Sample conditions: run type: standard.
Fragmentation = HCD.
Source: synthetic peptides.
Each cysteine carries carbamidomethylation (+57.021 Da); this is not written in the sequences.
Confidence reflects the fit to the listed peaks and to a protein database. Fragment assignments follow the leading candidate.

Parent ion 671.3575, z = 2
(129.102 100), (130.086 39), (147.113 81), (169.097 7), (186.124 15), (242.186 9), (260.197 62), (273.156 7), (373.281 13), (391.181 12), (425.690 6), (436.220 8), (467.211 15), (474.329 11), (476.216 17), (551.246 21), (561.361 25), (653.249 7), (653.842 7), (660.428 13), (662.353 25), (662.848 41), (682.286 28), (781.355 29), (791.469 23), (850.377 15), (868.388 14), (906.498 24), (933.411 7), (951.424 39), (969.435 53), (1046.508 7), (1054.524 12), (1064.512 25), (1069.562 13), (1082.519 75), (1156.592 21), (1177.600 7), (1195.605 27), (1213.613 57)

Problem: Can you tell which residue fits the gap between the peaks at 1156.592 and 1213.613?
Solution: Difference 57.021, in line with glycine (G) (residue mass 57.021).

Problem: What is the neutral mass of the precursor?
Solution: Applying (m/z − 1.00728) × 2 yields 1340.700 Da.

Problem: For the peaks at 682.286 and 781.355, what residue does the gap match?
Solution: The step is 99.069; valine (V) has residue mass 99.068 and matches it.

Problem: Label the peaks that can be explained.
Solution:
m/z 147.11: y1
m/z 260.20: y2
m/z 373.28: y3
m/z 474.33: y4
m/z 561.36: y5
m/z 660.43: y6
m/z 791.47: y7
m/z 906.50: y8
m/z 1069.56: y9
m/z 1156.59: y10
m/z 1213.61: y11
m/z 186.12: b2
m/z 273.16: b3
m/z 436.22: b4
m/z 551.25: b5
m/z 682.29: b6
m/z 781.36: b7
m/z 391.18: b7^2+
m/z 868.39: b8
m/z 969.44: b9
m/z 1082.52: b10
m/z 1195.61: b11
m/z 129.10: y1-H2O
m/z 130.09: y1-NH3
m/z 242.19: y2-H2O
m/z 169.10: b2-NH3
m/z 850.38: b8-H2O
m/z 425.69: b8-H2O^2+
m/z 951.42: b9-H2O
m/z 476.22: b9-H2O^2+
m/z 1064.51: b10-H2O
m/z 1177.60: b11-H2O
m/z 1054.52: a10
m/z 662.35: precursor-H2O^2+
m/z 662.85: precursor-NH3^2+

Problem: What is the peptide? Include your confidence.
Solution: KGSYDMVSTLIK
Confidence in the match: 0.99